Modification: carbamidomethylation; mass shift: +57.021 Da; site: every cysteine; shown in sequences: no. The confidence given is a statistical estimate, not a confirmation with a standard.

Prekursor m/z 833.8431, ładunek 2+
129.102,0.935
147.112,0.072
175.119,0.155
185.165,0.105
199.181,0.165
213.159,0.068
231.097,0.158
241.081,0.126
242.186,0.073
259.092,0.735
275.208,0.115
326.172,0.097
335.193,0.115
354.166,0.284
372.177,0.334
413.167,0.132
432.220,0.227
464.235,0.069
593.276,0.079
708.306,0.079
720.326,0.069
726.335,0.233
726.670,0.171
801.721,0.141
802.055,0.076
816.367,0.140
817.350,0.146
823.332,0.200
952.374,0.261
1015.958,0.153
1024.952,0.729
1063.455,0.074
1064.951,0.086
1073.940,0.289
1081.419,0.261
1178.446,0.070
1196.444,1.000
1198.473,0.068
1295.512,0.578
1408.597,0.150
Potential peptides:
* EEIVDEEDDEESTK | 0.99
Mods: none | Formula: C66H103N15O35 | Calculated mass: 1665.6741 Da | Cleavages seen: 11 of 13 | Precursor neutral mass: 1665.672 Da
Peak identities: [(129.102, "y(1)-H2O+"), (147.112, "y(1)+"), (185.165, "internal-IV-CO"), (213.159, "internal-IV"), (231.097, "a(2)+"), (241.081, "b(2)-H2O+"), (259.092, "b(2)+"), (335.193, "y(3)+"), (354.166, "b(3)-H2O+"), (372.177, "b(3)+"), (464.235, "y(4)+"), (593.276, "y(5)+"), (708.306, "y(6)+"), (823.332, "y(7)+"), (952.374, "y(8)+"), (1081.419, "y(9)+"), (1196.444, "y(10)+"), (1295.512, "y(11)+"), (1408.597, "y(12)+")]

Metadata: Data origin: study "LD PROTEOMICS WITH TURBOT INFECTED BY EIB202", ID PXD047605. Sample source (organism): Scophthalmus maximus. Sample conditions: material: liver lipid droplets; time: 48 hours post-injection; treatment: PBS injection (control). Digestion: trypsin. Fragmentation by HCD; spectra measured on Q Exactive HF.